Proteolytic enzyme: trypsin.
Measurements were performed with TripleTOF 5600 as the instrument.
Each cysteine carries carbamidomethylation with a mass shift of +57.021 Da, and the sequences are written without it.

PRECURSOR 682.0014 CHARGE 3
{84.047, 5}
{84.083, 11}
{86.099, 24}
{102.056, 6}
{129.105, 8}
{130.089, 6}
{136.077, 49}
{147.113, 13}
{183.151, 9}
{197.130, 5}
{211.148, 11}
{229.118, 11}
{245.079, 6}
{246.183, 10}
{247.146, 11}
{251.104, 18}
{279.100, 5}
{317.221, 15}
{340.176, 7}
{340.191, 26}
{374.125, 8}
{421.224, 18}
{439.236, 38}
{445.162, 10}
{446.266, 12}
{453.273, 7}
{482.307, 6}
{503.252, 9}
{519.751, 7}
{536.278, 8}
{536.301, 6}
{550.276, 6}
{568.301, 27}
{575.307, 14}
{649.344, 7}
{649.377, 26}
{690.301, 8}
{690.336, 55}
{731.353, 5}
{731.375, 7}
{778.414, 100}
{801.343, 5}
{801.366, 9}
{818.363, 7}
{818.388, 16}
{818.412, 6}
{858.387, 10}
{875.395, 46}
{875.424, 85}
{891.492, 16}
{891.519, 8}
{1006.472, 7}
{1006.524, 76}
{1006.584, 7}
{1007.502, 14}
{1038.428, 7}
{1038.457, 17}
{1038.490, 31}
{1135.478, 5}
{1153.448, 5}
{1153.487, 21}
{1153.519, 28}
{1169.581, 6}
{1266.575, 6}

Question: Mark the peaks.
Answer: 147.11 y1 | 246.18 y2 | 317.22 y3 | 446.27 y4 | 575.31 y5 | 690.34 y6 | 818.39 y7 | 875.42 y8 | 1038.49 y9 | 519.75 y9++ | 1153.49 y10 | 1266.58 y11 | 439.24 b3 | 536.28 b4 | 649.38 b5 | 778.41 b6 | 891.49 b7 | 1006.52 b8 | 1169.58 b9 | 130.09 y1-NH3 | 801.37 y7-NH3 | 858.39 y8-NH3 | 1135.48 y10-H2O | 421.22 b3-H2O | 229.12 int. ID | 245.08 int. DE | 251.10 int. DY-CO | 279.10 int. DY | 340.19 int. PLE | 445.16 int. DEEA | 453.27 int. PLEI | 503.25 int. YPLE | 568.30 int. PLEID | 86.10 immonium L/I | 102.06 immonium E | 136.08 immonium Y

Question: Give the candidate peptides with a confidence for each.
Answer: KFYPLEIDYGQDEEAVK - 99%

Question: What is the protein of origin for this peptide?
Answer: Poly [ADP-ribose] polymerase 1 (PARP1, P09874), residues 637 to 653.

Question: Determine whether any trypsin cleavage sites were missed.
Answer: 1, located after K1.

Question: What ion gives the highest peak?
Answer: m/z: 778.414 | Ion: b6 | Description: the first 6 residues (KFYPLE), charge 1+